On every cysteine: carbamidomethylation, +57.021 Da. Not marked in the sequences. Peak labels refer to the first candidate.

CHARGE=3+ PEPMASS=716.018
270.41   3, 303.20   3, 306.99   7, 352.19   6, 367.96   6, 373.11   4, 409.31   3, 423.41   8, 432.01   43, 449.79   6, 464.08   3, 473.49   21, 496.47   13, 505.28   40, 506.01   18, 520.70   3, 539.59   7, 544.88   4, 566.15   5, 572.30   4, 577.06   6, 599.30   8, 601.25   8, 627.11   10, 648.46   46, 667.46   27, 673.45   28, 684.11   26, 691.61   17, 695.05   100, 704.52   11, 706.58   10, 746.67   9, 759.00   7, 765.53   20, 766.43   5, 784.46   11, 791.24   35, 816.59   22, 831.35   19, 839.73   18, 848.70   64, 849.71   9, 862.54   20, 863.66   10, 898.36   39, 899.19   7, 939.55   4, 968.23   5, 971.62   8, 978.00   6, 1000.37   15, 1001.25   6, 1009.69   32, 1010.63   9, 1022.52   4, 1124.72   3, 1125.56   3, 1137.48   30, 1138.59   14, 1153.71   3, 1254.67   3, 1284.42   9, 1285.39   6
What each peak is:
- 303.20: y2 +RK
- 539.59: y4 +HV
- 270.41: y4 2+
- 862.54: y7 +PPE
- 432.01: y7 2+
- 1009.69: y8 +M(ox)
- 505.28: y8 2+
- 1124.72: y9 +D
- 791.24: y13 2+
- 848.70: y14 2+ +D
- 898.36: y15 2+ +V
- 599.30: y15 3+
- 971.62: y16 2+ +F
- 648.46: y16 3+
- 352.19: b3 +FGF
- 1022.52: b9
- 1137.48: b10 +D
- 1284.42: b11 +M(ox)
- 746.67: y12-H2O 2+
- 839.73: y14-H2O 2+
- 667.46: y17 3+ or b17 3+
- 691.61: y11 2+ or b12 2+
- 765.53: y6 or b7
- 1000.37: y17 2+ or b17 2+
- 863.66: y7 iso1
- 1010.63: y8 iso1
- 1138.59: b10 iso1
- 1285.39: b11 iso1
Best hit: FGFVDAQKEDM(ox)PPEHVRK (0.99)
Elemental formula: C95H144N26O29S; Calculated monoisotopic mass: 2145.0313 Da; Matched intensity: 57%; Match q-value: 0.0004; Source protein: Pre-mRNA-processing-splicing factor 8 (PRPF8, Q6P2Q9); Species: Homo sapiens; Order not shown by the fragments: F1-G2, A6-E9, P12-E14, H15-V16, R17-K18

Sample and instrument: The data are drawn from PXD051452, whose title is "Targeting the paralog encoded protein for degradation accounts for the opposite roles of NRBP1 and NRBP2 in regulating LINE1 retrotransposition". Origin (species): Homo sapiens. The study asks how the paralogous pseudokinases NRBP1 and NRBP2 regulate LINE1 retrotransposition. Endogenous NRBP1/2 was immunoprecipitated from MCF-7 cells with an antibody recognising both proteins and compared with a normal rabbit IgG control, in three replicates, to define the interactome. Conditions of this sample: strain: MCF-7; material: cells; extract: immunoprecipitate, in-gel trypsin digest. Digestion: trypsin. Fragments were measured at unit resolution, so match them within 0.5 m/z.